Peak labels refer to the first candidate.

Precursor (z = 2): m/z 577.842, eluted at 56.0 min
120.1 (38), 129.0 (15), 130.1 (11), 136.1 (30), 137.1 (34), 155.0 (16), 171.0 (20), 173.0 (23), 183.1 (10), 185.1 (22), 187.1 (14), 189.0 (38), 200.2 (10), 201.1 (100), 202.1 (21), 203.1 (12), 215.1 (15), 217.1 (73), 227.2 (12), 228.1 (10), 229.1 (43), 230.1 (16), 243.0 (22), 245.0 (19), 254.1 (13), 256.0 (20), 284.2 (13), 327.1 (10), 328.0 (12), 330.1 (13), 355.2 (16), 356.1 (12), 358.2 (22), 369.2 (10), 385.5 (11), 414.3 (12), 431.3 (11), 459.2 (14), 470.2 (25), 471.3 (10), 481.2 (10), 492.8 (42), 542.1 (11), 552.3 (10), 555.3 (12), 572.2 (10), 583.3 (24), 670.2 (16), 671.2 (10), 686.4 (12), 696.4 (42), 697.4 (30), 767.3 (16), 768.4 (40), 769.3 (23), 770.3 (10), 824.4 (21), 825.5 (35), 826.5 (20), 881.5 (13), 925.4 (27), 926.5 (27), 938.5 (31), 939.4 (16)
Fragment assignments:
217.1  b2
696.4  y6
768.4  b7-18
189.0  a2
825.5  y7
137.1  y1-18
938.5  y8
470.2  y4
583.3  y5
769.3  b7-18+i
256.0  y2
826.5  y7+i
939.4  y8+i
155.0  y1
459.2  b4
330.1  b3
881.5  b8-18
471.3  y4+i
369.2  y3
572.2  b5
Sequence: TDLEILTLTK(+8.01)
Probability: 0.99
Modifications: a heavy SILAC label on K10 | Chemical formula: C45[13C]6H91N9[15N]2O18 | Intensity explained: 37% | Bonds covered: 8 of 9 | Species: Saccharomyces cerevisiae | Precursor neutral mass: 1153.669 Da

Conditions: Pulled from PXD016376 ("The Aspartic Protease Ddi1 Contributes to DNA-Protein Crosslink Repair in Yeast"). Derived from Saccharomyces cerevisiae. The study asks whether the conserved aspartic protease Ddi1 helps repair DNA-protein crosslinks in budding yeast. Chromatin from yeast lacking WSS1 and DDI1, complemented with either wild-type DDI1 or the protease-dead ddi1-D220A and treated with hydroxyurea, was compared by SILAC proteomics. Recorded for this sample: material: chromatin fraction. Peptides were produced with trypsin as the protease. These are HCD spectra acquired on Orbitrap Fusion. MS2 resolution: low (0.5 m/z tolerance).